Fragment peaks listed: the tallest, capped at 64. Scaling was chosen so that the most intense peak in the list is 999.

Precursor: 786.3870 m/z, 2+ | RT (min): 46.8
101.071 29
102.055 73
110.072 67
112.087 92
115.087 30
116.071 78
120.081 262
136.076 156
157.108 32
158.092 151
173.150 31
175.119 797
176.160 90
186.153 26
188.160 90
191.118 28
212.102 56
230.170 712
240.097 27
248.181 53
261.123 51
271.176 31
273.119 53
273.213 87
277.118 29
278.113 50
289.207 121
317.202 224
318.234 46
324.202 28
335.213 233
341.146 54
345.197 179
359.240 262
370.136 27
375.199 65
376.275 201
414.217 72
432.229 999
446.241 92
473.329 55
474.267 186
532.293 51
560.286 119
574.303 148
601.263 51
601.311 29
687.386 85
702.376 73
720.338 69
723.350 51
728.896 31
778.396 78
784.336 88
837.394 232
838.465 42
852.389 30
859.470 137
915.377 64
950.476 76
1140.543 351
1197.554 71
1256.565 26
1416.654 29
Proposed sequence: (+229.16)-SN(+0.98)GAYNIFANDR
Probability: 0.99
PTMs: a TMT 6/10/11-plex tag on the N-terminus and deamidation on N2
Molecular formula: C65[13C]4H103N18[15N]O23
Calculated mass: 1570.7579 Da
Share of listed intensity explained: 59%
Protein: Nidogen-1 (Nid1, P10493)
Position in protein: 232-243
Observed mass: 1570.759 Da
Residues the ladder does not order: G3-A4, F8-D11
Peaks accounted for:
101.071 29 none
102.055 73 none
110.072 67 none
112.087 92 immonium R-NH3
115.087 30 none
116.071 78 none
120.081 262 immonium F
136.076 156 immonium Y
157.108 32 y1-H2O
158.092 151 y1-NH3
173.150 31 none
175.119 797 y1
176.160 90 none
186.153 26 none
188.160 90 none
191.118 28 none
212.102 56 none
230.170 712 cleaved tag
240.097 27 none
248.181 53 none
261.123 51 none
271.176 31 none
273.119 53 y2-NH3
273.213 87 none
277.118 29 none
278.113 50 int(YN)
289.207 121 a1
317.202 224 b1
318.234 46 none
324.202 28 none
335.213 233 none
341.146 54 none
345.197 179 none
359.240 262 none
370.136 27 none
375.199 65 none
376.275 201 none
414.217 72 b2-H2O
432.229 999 b2
446.241 92 int(NIFA)
473.329 55 none
474.267 186 none
532.293 51 a4
560.286 119 b4
574.303 148 none
601.263 51 none
601.311 29 none
687.386 85 none
702.376 73 none
720.338 69 none
723.350 51 b5
728.896 31 none
778.396 78 none
784.336 88 none
837.394 232 b6
838.465 42 none
852.389 30 none
859.470 137 none
915.377 64 none
950.476 76 b7
1140.543 351 y10
1197.554 71 none
1256.565 26 none
1416.654 29 none

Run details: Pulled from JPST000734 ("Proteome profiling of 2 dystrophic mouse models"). The biological source of the sample is Mus musculus. Sample details: strain: C57BL/6 background; material: tibialis anterior muscle; health: mixed: healthy and Duchenne muscular dystrophy models; time: 16 weeks of age; multiplexed genotypes: wild type, mdx, mdx52 (3 mice each); fraction: IEF fraction 10. Digestion: trypsin. The mass spectrometer used was Q Exactive, with HCD as the fragmentation method.